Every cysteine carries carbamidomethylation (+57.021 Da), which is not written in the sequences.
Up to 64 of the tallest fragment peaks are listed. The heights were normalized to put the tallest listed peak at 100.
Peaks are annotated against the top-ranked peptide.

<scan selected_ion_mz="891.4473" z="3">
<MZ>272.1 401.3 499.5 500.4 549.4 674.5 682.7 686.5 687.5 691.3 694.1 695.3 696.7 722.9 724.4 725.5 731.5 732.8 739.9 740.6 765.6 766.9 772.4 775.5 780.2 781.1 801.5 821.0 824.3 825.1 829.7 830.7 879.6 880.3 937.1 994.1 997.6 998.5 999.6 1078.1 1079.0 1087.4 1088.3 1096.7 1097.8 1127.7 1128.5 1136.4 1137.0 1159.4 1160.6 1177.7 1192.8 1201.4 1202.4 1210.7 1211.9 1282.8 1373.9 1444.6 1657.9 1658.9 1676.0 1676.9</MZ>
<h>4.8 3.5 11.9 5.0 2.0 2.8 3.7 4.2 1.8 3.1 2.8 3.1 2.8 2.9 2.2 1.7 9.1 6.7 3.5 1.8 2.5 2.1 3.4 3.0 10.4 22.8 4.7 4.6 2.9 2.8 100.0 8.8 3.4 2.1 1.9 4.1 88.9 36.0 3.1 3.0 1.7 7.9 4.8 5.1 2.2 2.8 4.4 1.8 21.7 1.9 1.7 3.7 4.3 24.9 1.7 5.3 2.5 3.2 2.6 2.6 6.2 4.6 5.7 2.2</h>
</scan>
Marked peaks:
- y2, 272.1
- y3, 401.3
- y6, 686.5
- y7, 801.5
- y9, 997.6
- y9++, 499.5
- y10, 1096.7
- y11, 1210.7
- b9, 1177.7
- b14, 1676.0
- b17++, 994.1
- b20++, 1137.0
- b21++, 1201.4
- b12-H2O++, 722.9
- b13-H2O++, 780.2
- b14-H2O, 1657.9
- b14-H2O++, 829.7
- b19-H2O++, 1078.1
- b20-H2O++, 1127.7
- y6 isotope, 687.5
- y9 isotope, 998.5
- y10 isotope, 1097.8
- y11 isotope, 1211.9
- b14-H2O isotope, 1658.9
- b14 isotope, 1676.9
Candidates:
1. ENELLRQT[Phospho]LDVANVPVDSVVEPR: 99%
Mods: phosphorylation on T8
Elemental formula: C111H187N32O42P
Mass error: -0.7 ppm
Backbone bonds with an ion: 8 of 22
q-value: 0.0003
Neutral mass: 2671.320 Da
Order not fixed by the main ion series: E1-L9, D10-A12, P15-V16, S18-V20, P22-R23

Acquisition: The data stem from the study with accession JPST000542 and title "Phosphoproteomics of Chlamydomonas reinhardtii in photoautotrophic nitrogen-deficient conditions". Conditions of this sample: organism: Chlamydomonas reinhardtii; material: cells; genotype: tar1-1 mutant; medium: photoautotrophic, nitrogen-deficient, air with 5% CO2. Cleaved with trypsin. The instrument in this experiment was LTQ Orbitrap. Expect fragment mass errors of up to 0.5 m/z.